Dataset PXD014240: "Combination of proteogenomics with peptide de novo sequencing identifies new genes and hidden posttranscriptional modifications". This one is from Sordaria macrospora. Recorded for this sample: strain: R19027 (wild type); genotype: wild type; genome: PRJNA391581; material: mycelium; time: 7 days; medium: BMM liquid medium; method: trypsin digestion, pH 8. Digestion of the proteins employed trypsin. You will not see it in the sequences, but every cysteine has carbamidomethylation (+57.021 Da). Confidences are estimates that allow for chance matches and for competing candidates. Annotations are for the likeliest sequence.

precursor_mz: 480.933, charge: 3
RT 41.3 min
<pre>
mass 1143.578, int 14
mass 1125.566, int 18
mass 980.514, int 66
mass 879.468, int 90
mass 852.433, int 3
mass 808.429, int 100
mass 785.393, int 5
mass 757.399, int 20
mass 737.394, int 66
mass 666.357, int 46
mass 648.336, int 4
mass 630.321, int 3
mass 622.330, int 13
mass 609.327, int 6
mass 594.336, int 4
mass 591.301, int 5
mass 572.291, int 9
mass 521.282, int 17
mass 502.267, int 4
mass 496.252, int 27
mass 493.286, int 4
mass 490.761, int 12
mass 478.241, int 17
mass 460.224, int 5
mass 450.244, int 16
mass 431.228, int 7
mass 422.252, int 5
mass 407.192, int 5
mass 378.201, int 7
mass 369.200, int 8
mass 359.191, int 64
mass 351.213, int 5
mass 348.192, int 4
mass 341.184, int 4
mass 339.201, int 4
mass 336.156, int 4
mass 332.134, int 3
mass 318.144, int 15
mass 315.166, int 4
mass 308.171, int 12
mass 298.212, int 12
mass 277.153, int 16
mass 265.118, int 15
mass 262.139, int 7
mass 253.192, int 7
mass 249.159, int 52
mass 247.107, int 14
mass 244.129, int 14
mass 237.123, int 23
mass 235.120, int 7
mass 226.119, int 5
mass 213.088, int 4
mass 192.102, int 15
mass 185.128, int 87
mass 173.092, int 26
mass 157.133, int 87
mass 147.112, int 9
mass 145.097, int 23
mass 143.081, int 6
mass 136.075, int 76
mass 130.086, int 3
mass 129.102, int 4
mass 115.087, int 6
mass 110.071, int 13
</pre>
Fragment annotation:
| m/z | ion |
|---|---|
| 147.112 | y(1) +K |
| 262.139 | y(2) +D |
| 359.191 | y(3) +P |
| 496.252 | y(4) +H |
| 666.357 | y(6) +GI |
| 737.394 | y(7) +A |
| 369.200 | y(7)++ |
| 808.429 | y(8) +A |
| 879.468 | y(9) +A |
| 980.514 | y(10) +T |
| 490.761 | y(10)++ |
| 1143.578 | y(11) +Y |
| 572.291 | y(11)++ |
| 185.128 | b(2) +LA |
| 298.212 | b(3) +L |
| 129.102 | y(1)-H2O |
| 130.086 | y(1)-NH3 |
| 244.129 | y(2)-H2O |
| 341.184 | y(3)-H2O |
| 478.241 | y(4)-H2O |
| 431.228 | y(9)-H2O++ |
| 1125.566 | y(11)-H2O |
| 157.133 | a(2) |
| 115.087 | int. AA-CO |
| 143.081 | int. AA |
| 145.097 | int. TA-CO |
| 173.092 | int. TA |
| 213.088 | int. PD |
| 235.120 | int. HP |
| 237.123 | int. YT-CO |
| 247.107 | int. YT-H2O |
| 249.159 | int. LY-CO |
| 265.118 | int. YT |
| 277.153 | int. LY |
| 308.171 | int. GIH |
| 315.166 | int. TAAA |
| 318.144 | int. YTA-H2O |
| 336.156 | int. YTA |
| 348.192 | int. ALY |
| 378.201 | int. LYT |
| 407.192 | int. YTAA |
| 110.071 | imm(H) |
| 136.075 | imm(Y) |
What it could be:
#1 LALYTAAAGIHPDK (prob. 0.99)
PTMs: none
Formula: C66H105N17O19
Monoisotopic mass: 1439.7773 Da
Backbone bonds with an ion: 11 of 13
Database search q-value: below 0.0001
Protein: Malic enzyme (SMACR_02528, A0A8S8ZTS4)
Measured neutral mass: 1439.777 Da